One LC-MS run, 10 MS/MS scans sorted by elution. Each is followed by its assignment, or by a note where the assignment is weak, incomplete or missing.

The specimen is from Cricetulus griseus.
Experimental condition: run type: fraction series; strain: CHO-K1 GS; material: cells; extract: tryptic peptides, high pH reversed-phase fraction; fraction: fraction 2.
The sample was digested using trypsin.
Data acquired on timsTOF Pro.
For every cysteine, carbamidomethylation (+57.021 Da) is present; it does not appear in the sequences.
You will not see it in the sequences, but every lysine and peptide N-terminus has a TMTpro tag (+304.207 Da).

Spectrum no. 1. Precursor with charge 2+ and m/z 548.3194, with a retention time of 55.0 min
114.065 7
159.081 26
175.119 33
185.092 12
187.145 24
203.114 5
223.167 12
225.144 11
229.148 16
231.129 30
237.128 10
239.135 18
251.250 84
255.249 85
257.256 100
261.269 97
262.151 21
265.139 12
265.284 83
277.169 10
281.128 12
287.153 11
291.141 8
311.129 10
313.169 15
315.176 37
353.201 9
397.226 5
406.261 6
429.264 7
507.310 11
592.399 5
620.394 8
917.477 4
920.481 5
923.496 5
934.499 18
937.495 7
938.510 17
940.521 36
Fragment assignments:
- y1 +R, 175.119
- y2 +S, 262.151
- b1 +T, 406.261
- b2 +T, 507.310
- b3 +L, 620.394
- a3, 592.399
Plausible peptides: {"TTLVDSR": "strong, 90%"}
Precursor mass error: -1.3 ppm | Bonds covered: 5 of 6 | Stretches of unproven order: V4-D5

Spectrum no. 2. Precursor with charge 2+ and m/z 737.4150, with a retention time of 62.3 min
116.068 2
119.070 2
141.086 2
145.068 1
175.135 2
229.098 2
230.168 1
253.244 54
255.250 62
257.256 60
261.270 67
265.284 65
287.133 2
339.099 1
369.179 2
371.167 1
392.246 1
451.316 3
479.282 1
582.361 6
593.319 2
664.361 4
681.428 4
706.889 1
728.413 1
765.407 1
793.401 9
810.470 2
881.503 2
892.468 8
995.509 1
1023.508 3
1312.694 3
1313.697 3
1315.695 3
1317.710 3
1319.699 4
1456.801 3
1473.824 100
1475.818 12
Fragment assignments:
- y1 +K, 451.316
- y2 +M, 582.361
- y3 +V, 681.428
- y4 +E, 810.470
- y5 +A, 881.503
- b1 +S, 392.246
- b2 +S, 479.282
- b3 +N, 593.319
- b4 +A, 664.361
- b5 +E, 793.401
- b6 +V, 892.468
- b7 +M, 1023.508
- a5, 765.407
- a7, 995.509
- p-H2O²⁺, 728.413
- p, 1473.824
Plausible peptides: {"SSNAEVMK": "strong, 90%"}
Precursor mass error: +0.0 ppm | Bonds covered: 7 of 7 | Protein match: Leucine-rich repeat protein SHOC-2 (Shoc2, G3I6S5) | Protein positions: 85-92 | Stretches of unproven order: none

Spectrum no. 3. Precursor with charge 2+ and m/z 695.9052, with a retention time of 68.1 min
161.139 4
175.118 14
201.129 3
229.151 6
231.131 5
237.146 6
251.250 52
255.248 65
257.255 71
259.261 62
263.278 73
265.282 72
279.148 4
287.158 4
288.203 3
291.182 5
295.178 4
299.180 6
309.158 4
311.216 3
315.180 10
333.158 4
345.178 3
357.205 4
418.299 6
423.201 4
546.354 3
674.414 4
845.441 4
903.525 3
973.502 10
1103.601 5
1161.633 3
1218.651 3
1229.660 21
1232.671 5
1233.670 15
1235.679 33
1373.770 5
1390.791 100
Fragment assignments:
- y1 +R, 175.118
- y2 +L, 288.203
- y7, 845.441
- y8 +Q, 973.502
- b1 +L, 418.299
- b2 +Q, 546.354
- b3 +Q, 674.414
- b5 +TQ, 903.525
- b7 +AE, 1103.601
- p, 1390.791
Plausible peptides: {"LQQTQAELR": "strong, 90%"}
Precursor mass error: +4.2 ppm | Bonds covered: 6 of 8 | Stretches of unproven order: T4-Q5, A6-E7

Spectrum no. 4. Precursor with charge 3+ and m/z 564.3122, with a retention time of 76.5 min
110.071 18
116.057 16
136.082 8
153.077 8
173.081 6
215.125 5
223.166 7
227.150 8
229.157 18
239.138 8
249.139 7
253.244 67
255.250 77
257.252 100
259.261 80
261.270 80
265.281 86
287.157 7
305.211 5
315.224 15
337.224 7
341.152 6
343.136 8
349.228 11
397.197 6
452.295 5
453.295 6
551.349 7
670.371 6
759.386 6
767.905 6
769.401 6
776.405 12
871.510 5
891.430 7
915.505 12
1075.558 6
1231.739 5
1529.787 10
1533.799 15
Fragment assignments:
- y7, 776.405
- y8 +D, 891.430
- b5, 915.505
- b6 +C, 1075.558
- y7-NH3, 759.386
- b3-NH3, 670.371
Plausible peptides: {"RPEIDCTLVAGR": "strong, 90%"}
Precursor mass error: -0.5 ppm | Bonds covered: 3 of 11 | Protein match: 2-phosphoxylose phosphatase 1 (Pxylp1, G3GSX6) | Protein positions: 111-122 | Stretches of unproven order: R1-I4, T7-R12

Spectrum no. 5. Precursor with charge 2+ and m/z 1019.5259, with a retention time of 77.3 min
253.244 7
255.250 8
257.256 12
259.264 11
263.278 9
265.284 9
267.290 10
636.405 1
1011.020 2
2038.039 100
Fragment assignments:
- y3 +GQK, 636.405
- p-NH3²⁺, 1011.020
- p, 2038.039
Plausible peptides: {"AIECSYTSADGQK": "weak, 60%", "other": "weak, 40%"}

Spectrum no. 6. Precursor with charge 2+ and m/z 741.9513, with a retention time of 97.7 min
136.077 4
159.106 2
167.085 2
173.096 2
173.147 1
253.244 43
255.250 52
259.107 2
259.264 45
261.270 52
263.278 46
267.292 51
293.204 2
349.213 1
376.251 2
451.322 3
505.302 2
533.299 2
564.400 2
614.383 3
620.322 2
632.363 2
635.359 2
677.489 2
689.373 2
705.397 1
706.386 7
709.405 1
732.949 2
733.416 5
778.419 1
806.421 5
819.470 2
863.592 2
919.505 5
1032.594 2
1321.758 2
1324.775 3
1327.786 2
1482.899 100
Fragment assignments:
- y1 +K, 451.322
- y2 +L, 564.400
- y3 +L, 677.489
- y5 +SV, 863.592
- b1 +A, 376.251
- b2 +E, 505.302
- b3 +D, 620.322
- b5 +SV, 806.421
- b6 +L, 919.505
- b7 +L, 1032.594
- p-H2O²⁺, 732.949
- p, 1482.899
Plausible peptides: {"AEDSVLLK": "strong, 90%"}
Precursor mass error: -4.7 ppm | Bonds covered: 6 of 7 | Stretches of unproven order: S4-V5

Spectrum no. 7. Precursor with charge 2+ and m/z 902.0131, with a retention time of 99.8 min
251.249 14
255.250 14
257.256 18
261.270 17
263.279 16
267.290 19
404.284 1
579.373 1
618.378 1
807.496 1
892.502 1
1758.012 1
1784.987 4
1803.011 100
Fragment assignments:
- y3 +AGK, 579.373
- b1 +V, 404.284
- b3 +VD, 618.378
- p, 1803.011
Plausible peptides: {"VVDEYSLNAGK": "strong, 90%"}
Precursor mass error: +2.5 ppm | Bonds covered: 3 of 10 | Stretches of unproven order: V2-D3, E4-N8, A9-K11

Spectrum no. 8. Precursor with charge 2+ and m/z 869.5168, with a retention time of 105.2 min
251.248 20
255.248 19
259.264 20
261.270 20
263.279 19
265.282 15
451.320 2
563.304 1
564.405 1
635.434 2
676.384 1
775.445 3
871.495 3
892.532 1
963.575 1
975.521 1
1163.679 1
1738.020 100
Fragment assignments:
- y1 +K, 451.320
- y2 +I, 564.405
- y3 +A, 635.434
- y5 +EQ, 892.532
- y6 +A, 963.575
- b2 +EE, 563.304
- b3 +L, 676.384
- b4 +V, 775.445
- b6 +AE, 975.521
- p, 1738.020
Plausible peptides: {"EELVAEQAIK": "weak, 45%", "EELVAEQALK": "weak, 45%"}
The sequence fits with Ile and with Leu.

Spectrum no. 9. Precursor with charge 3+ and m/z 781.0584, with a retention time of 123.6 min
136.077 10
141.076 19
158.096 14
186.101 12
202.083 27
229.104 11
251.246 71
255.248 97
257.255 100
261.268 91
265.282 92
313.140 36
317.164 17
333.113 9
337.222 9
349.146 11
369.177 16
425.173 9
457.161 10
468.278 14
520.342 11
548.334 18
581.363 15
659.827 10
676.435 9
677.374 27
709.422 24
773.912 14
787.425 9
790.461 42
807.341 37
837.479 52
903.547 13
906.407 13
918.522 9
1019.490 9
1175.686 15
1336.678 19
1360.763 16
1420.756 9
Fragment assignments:
- y7, 807.341
- y8 +V, 906.407
- y9 +L, 1019.490
- b1 +Y, 468.278
- b2 +L, 581.363
- b3 +Q, 709.422
- b4 +Q, 837.479
- imm(Y), 136.077
Plausible peptides: {"YLQQPDCLLVGTNMDNR": "strong, 90%"}
Precursor mass error: +0.3 ppm | Bonds covered: 7 of 16 | Stretches of unproven order: P5-L8, G11-R17

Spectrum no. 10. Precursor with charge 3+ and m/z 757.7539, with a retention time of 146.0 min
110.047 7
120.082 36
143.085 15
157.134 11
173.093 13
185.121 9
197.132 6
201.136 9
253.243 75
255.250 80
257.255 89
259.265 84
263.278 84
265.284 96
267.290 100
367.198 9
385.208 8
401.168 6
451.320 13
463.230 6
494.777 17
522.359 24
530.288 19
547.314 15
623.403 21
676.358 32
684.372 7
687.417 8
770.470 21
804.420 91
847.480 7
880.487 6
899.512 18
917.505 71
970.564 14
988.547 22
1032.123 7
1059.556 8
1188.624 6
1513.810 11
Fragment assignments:
- y1 +K, 451.320
- y2 +A, 522.359
- y3 +T, 623.403
- y4 +F, 770.470
- y5 +E, 899.512
- y6 +A, 970.564
- b2 +NQ, 547.314
- b3 +E, 676.358
- b4 +Q, 804.420
- b5 +L, 917.505
- b6 +A, 988.547
- b7 +A, 1059.556
- b8 +E, 1188.624
- b2-NH3, 530.288
- internal-LAAE, 385.208
- imm(F), 120.082
Plausible peptides: {"NQEQLAAELAEFTAK": "very strong, 99%"}
Precursor mass error: -0.2 ppm | Bonds covered: 13 of 14 | Stretches of unproven order: N1-Q2